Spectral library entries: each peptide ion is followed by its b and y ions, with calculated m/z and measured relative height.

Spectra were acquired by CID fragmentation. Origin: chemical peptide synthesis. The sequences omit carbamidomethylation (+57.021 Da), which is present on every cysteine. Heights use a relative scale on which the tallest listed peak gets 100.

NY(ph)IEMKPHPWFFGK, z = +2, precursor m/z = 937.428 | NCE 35
351.203 , 15 = y3
358.080 , 32 = b2
459.735 , 2 = y7++
471.164 , 26 = b3
498.271 , 13 = y4
547.230 , 2 = b8++
572.309 , 3 = y9++
595.757 , 1 = b9++
600.207 , 42 = b4
637.829 , 3 = y10++
684.350 , 7 = y5
688.797 , 4 = b10++
702.350 , 6 = y11++
731.247 , 29 = b5
758.892 , 23 = y12++
762.331 , 13 = b11++
781.403 , 91 = y6
835.865 , 22 = b12++
859.342 , 12 = b6
864.376 , 17 = b13++
880.407 , 16 = y13++
918.462 , 17 = y7
956.395 , 3 = b7
1015.515 , 100 = y8
1093.454 , 54 = b8
1143.610 , 33 = y9
1190.506 , 1 = b9
1274.650 , 26 = y10
1376.586 , 16 = b10
1403.693 , 15 = y11
1516.777 , 4 = y12
1523.654 , 13 = b11
1670.723 , 8 = b12

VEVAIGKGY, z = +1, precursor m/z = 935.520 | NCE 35
328.187 , 22 = b3
367.198 , 36 = y3
399.224 , 42 = b4
424.219 , 74 = y4
512.308 , 60 = b5
537.303 , 43 = y5
569.329 , 32 = b6
608.340 , 34 = y6
697.424 , 31 = b7
707.409 , 56 = y7
754.446 , 100 = b8
836.451 , 2 = y8

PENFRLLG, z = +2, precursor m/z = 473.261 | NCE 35
189.123 , 3 = y2
227.103 , 29 = b2
302.207 , 1 = y3
322.661 , 12 = b5++
341.146 , 10 = b3
360.214 , 4 = y6++
379.203 , 31 = b6++
424.735 , 2 = y7++
435.745 , 89 = b7++
458.309 , 13 = y4
488.214 , 1 = b4
605.377 , 16 = y5
644.315 , 18 = b5
719.420 , 100 = y6
757.399 , 19 = b6
848.462 , 27 = y7

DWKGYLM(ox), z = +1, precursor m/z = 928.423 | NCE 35
279.137 , 2 = y2
302.114 , 3 = b2
430.208 , 3 = b3
442.201 , 2 = y3
487.230 , 9 = b4
499.222 , 7 = y4
627.317 , 28 = y5
650.293 , 43 = b5
763.377 , 100 = b6
813.396 , 64 = y6

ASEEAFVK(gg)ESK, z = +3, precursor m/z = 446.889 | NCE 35
147.113 , 1 = y1
159.076 , 10 = b2
234.145 , 11 = y2
288.119 , 3 = b3
303.166 , 10 = y4++
352.701 , 14 = y5++
363.187 , 10 = y3
417.162 , 4 = b4
426.235 , 14 = y6++
461.753 , 6 = y7++
488.199 , 5 = b5
488.740 , 2 = b8++
526.275 , 13 = y8++
553.262 , 4 = b9++
590.796 , 100 = y9++
605.325 , 31 = y4
634.312 , 61 = y10++
635.267 , 15 = b6
704.394 , 9 = y5
734.336 , 4 = b7
851.462 , 2 = y6
922.499 , 1 = y7

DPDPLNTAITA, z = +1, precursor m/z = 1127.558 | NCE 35
538.251 , 2 = b5
652.294 , 6 = b6
753.341 , 11 = b7
800.451 , 12 = y8
824.378 , 30 = b8
915.478 , 2 = y9
937.463 , 100 = b9
1012.531 , 2 = y10
1038.510 , 43 = b10

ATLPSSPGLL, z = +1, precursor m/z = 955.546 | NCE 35
383.229 , 1 = b4
399.260 , 36 = y4
486.292 , 8 = y5
557.293 , 12 = b6
670.377 , 100 = y7
711.367 , 3 = b8
783.461 , 23 = y8
824.451 , 33 = b9

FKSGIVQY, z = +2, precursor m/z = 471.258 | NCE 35
182.081 , 49 = y1
276.171 , 54 = b2
310.140 , 32 = y2
316.692 , 2 = b6++
363.203 , 5 = b3
380.721 , 32 = b7++
397.724 , 2 = y7++
409.208 , 30 = y3
420.224 , 3 = b4
522.292 , 2 = y4
533.308 , 39 = b5
579.314 , 2 = y5
632.377 , 56 = b6
666.346 , 74 = y6
760.435 , 100 = b7
794.441 , 3 = y7